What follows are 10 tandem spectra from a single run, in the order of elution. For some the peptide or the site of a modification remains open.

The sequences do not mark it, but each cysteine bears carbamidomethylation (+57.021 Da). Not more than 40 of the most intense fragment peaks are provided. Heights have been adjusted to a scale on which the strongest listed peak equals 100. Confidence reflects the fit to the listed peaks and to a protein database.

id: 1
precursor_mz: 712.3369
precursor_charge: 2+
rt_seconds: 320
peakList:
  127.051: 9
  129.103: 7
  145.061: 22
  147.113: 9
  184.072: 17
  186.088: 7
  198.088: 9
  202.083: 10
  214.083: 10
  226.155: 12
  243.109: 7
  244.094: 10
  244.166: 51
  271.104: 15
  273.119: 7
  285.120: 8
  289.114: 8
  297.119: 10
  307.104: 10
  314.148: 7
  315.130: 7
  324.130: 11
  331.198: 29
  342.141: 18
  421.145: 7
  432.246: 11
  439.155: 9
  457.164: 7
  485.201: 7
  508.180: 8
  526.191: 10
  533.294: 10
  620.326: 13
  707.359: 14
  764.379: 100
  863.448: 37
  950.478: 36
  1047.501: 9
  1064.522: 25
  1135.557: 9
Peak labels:
  127.051 b_2-H2O
  129.103 y_1-H2O
  145.061 b_2
  147.113 y_1
  184.072 b_3-H2O
  186.088 int(AN)
  202.083 b_3
  226.155 y_2-H2O
  244.166 y_2
  271.104 b_4-H2O
  273.119 int(SAN)
  289.114 b_4
  331.198 y_3
  342.141 b_5-H2O
  432.246 y_4
  457.164 b_6-NH3
  533.294 y_5
  620.326 y_6
  707.359 y_7
  764.379 y_8
  863.448 y_9
  950.478 y_10
  1047.501 y_11-NH3
  1064.522 y_11
  1135.557 y_12
Plausible peptides:
1) GSGSANSVGSSTTSPK (medium)

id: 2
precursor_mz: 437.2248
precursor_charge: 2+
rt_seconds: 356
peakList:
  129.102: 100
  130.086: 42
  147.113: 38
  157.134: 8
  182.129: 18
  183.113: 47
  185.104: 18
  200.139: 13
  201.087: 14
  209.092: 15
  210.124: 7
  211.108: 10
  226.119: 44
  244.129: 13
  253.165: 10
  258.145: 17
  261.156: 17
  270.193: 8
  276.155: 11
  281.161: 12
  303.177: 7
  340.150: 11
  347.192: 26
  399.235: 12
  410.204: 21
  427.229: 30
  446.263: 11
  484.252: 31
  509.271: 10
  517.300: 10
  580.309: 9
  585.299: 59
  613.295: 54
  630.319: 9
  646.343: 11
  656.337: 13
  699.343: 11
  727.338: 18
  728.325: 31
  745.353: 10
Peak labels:
  129.102 y_1-H2O
  130.086 y_1-NH3
  147.113 y_1
  185.104 b_1
  244.129 y_2-NH3
  261.156 y_2
  270.193 a_2
  281.161 b_2-NH3
  399.235 a_3
  410.204 b_3-NH3
  427.229 b_3
  484.252 b_4
  585.299 a_5
  613.295 b_5
  699.343 a_6
  727.338 b_6
Plausible peptides:
1) [Formyl]-RLEGENK (medium)

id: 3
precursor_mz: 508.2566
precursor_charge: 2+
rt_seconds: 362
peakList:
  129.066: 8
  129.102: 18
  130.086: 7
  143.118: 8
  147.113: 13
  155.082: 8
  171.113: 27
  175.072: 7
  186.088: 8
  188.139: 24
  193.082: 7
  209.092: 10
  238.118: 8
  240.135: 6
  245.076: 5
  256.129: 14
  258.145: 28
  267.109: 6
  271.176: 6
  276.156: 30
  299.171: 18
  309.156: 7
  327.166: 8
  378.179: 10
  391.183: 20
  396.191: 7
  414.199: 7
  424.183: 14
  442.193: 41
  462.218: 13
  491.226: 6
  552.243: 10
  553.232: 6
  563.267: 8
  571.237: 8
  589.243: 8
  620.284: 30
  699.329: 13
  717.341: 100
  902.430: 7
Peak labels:
  129.102 y_1-H2O
  130.086 y_1-NH3
  143.118 a_2
  147.113 y_1
  155.082 int(PG)
  171.113 b_2
  186.088 int(GQ)
  238.118 int(PGT-H2O)
  245.076 int(DE)
  256.129 int(PGT)
  258.145 y_2-H2O
  271.176 a_3
  276.156 y_2
  299.171 b_3
  327.166 int(PGTA)
  391.183 y_3
  414.199 y_8-H2O++
  442.193 int(PGTAD)
  462.218 y_4
  563.267 y_5
  571.237 int(PGTADE)
  620.284 y_6
  699.329 y_7-H2O
  717.341 y_7
  902.430 y_9
Plausible peptides:
1) LGQPGTADEK (high)
Mods: none
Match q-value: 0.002

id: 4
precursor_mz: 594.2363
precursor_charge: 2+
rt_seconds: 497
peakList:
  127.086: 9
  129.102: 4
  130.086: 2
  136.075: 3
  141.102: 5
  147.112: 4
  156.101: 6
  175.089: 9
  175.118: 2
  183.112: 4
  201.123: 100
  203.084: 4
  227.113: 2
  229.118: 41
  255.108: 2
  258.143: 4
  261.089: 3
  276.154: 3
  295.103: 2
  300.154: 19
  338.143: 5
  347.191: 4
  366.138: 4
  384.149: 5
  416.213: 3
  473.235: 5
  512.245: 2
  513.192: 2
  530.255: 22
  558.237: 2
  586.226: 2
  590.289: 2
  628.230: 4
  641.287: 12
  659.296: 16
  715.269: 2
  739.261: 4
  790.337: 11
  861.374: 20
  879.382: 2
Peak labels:
  129.102 y_1-H2O
  130.086 y_1-NH3
  147.112 y_1
  175.089 int(AM-CO)
  201.123 a_2
  203.084 int(AM)
  229.118 b_2
  258.143 y_2-H2O
  261.089 int(ME)
  276.154 y_2
  300.154 b_3
  347.191 y_3
  416.213 y_4-H3PO4
  473.235 y_5-H3PO4
  530.255 y_6-H3PO4
  628.230 y_6
  659.296 y_7-H3PO4
  739.261 y_7-H2O
  790.337 y_8-H3PO4
  861.374 y_9-H3PO4
Plausible peptides:
1) DIAMEGGS[Phospho]AEK (high)
Mods: phosphorylation on S8
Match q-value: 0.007

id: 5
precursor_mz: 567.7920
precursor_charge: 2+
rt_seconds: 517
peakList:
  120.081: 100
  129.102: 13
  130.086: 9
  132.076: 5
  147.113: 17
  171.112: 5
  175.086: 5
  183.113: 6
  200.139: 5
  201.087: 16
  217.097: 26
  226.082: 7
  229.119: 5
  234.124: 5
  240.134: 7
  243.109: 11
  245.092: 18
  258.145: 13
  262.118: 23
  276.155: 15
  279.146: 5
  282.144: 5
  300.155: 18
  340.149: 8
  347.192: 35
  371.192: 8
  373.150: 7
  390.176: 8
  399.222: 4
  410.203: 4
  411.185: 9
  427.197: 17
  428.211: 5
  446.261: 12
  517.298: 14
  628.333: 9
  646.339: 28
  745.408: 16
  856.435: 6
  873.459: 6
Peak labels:
  120.081 immonium F
  129.102 y_1-H2O
  130.086 y_1-NH3
  147.113 y_1
  171.112 int(AV)
  201.087 int(EA)
  229.119 int(VE)
  234.124 a_2
  243.109 int(NQ)
  245.092 b_2-NH3
  258.145 y_2-H2O
  262.118 b_2
  276.155 y_2
  282.144 int(VEA-H2O)
  300.155 int(VEA)
  347.192 y_3
  371.192 int(EAVA)
  373.150 b_3-NH3
  390.176 b_3
  399.222 int(VEAV)
  428.211 int(QVEA)
  446.261 y_4
  517.298 y_5
  628.333 y_6-H2O
  646.339 y_6
  745.408 y_7
  856.435 y_8-NH3
  873.459 y_8
Plausible peptides:
1) FNQVEAVAEK (high)
Mods: none
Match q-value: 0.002

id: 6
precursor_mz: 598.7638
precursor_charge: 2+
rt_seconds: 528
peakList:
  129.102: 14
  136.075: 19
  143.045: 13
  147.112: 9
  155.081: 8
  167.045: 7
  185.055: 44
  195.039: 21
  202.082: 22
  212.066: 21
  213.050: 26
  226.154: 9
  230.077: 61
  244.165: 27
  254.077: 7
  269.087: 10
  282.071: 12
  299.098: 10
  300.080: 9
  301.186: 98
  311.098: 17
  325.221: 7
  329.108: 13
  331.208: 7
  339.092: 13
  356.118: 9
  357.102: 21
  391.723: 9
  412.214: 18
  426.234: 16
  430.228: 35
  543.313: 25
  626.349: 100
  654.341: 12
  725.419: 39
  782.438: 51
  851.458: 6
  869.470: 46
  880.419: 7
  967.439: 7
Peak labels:
  129.102 y_1-H2O
  147.112 y_1
  155.081 int(GP)
  202.082 a_2
  212.066 b_2-H2O
  213.050 b_2-NH3
  226.154 y_2-H2O
  230.077 b_2
  244.165 y_2
  299.098 b_3-H2O
  300.080 b_3-NH3
  301.186 y_3
  356.118 b_4-H2O
  357.102 b_4-NH3
  391.723 y_8-H3PO4++
  412.214 y_4-H2O
  430.228 y_4
  543.313 y_5
  626.349 y_6-H3PO4
  725.419 y_7-H3PO4
  782.438 y_8-H3PO4
  869.470 y_9-H3PO4
  880.419 y_8
  967.439 y_9
Plausible peptides:
1) DNSGVT[Phospho]LEGPK (high)
Mods: phosphorylation on T6
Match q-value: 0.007

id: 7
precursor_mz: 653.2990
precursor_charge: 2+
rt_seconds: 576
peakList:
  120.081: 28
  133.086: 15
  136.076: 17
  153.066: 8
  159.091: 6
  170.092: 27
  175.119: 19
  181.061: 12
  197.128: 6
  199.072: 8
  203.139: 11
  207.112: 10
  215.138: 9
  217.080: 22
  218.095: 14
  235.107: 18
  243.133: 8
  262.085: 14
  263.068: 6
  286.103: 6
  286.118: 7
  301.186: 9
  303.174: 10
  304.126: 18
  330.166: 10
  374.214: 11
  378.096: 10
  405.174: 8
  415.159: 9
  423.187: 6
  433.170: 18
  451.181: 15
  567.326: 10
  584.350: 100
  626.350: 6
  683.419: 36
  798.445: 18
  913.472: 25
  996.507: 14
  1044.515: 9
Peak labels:
  175.119 y_1
  197.128 int(VP)
  262.085 b_2
  303.174 y_2
  374.214 y_3
  567.326 y_5-NH3
  584.350 y_5
  683.419 y_6
  798.445 y_7
  913.472 y_8
  1044.515 y_9
Plausible peptides:
1) NM[Oxidation]MDDVPLAQR (high)
Mods: oxidation on M2
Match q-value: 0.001

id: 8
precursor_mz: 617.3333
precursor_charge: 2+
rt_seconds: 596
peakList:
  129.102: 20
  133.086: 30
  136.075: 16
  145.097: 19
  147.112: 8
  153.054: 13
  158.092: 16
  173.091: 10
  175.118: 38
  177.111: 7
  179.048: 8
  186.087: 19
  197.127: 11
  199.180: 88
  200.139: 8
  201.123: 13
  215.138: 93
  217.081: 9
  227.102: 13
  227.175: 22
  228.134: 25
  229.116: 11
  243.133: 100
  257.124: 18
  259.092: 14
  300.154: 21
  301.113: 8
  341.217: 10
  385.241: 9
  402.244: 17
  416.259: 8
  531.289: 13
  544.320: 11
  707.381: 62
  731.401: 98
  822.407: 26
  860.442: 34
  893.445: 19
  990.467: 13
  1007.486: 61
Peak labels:
  136.075 immonium Y
  158.092 y_1-NH3
  175.118 y_1
  199.180 a_2
  227.175 b_2
  301.113 int(NAD)
  341.217 b_3
  416.259 y_3
  544.320 y_4
  707.381 y_5
  822.407 y_6
  893.445 y_7
  990.467 y_8-NH3
  1007.486 y_8
Plausible peptides:
1) LINADYQQLR (high)
Mods: none
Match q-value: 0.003

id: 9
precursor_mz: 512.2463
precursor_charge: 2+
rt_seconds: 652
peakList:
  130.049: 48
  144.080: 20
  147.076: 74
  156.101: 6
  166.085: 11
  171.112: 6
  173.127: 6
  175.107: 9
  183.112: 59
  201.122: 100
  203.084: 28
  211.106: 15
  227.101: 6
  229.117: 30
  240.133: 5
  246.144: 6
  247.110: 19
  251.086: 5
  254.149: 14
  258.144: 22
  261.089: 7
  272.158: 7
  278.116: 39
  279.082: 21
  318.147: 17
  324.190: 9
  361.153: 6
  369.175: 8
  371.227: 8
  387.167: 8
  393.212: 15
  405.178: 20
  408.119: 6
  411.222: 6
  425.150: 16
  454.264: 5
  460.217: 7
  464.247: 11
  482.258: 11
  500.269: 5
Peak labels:
  130.049 y_1-NH3
  147.076 y_1
  171.112 int(AV)
  201.122 a_2
  211.106 b_2-H2O
  229.117 b_2
  240.133 int(SAV-H2O)
  247.110 int(VM[Oxidation])
  251.086 int(M[Oxidation]M-CO)
  254.149 int(LSA-H2O)
  258.144 int(SAV)
  261.089 y_2-NH3
  272.158 int(LSA)
  278.116 y_2
  279.082 int(M[Oxidation]M)
  318.147 int(AVM[Oxidation])
  324.190 b_3-H2O
  361.153 y_3-CH4SO
  371.227 int(VLSA)
  405.178 int(SAVM[Oxidation])
  408.119 y_3-NH3
  411.222 b_4-H2O
  425.150 y_3
  460.217 y_4-CH4SO
  482.258 b_5-H2O
  500.269 b_5
Plausible peptides:
1) EVLSAVM[Oxidation]MQ (high)
Mods: oxidation on M7
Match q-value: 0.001

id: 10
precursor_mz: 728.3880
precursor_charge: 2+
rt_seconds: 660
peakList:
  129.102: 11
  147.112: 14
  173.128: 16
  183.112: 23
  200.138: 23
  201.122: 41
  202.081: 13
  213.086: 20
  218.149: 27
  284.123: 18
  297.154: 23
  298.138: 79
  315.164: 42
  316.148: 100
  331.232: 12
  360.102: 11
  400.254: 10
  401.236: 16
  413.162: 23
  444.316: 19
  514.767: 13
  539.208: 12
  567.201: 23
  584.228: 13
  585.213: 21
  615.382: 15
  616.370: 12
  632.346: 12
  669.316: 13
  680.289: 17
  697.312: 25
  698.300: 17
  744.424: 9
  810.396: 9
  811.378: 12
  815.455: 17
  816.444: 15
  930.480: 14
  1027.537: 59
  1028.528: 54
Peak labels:
  129.102 y_1-H2O
  147.112 y_1
  173.128 a_2
  183.112 b_2-H2O
  200.138 y_2-H2O
  201.122 b_2
  213.086 int(PN[Deamidated])
  218.149 y_2
  284.123 int(PN[Deamidated]A)
  298.138 b_3-H2O
  316.148 b_3
  331.232 y_3
  413.162 int(PN[Deamidated]AE)
  444.316 y_4
  584.228 int(PN[Deamidated]AEGN)
  615.382 y_6
  744.424 y_7
  815.455 y_8
  930.480 y_9
  1027.537 y_10
Plausible peptides:
1) LSN[Deamidated]LPN[Deamidated]AEGNLIAK (medium)

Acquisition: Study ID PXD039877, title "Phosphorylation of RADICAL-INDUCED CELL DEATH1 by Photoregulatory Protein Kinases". The sample comes from Arabidopsis thaliana. Sample conditions: material: recombinant GST-RCD1 protein; treatment: in vitro kinase assay with GST-PPK2; extract: TiO2 phosphopeptide enrichment. Protease for the digest: trypsin. MS/MS on Q Exactive HF, fragmentation by HCD.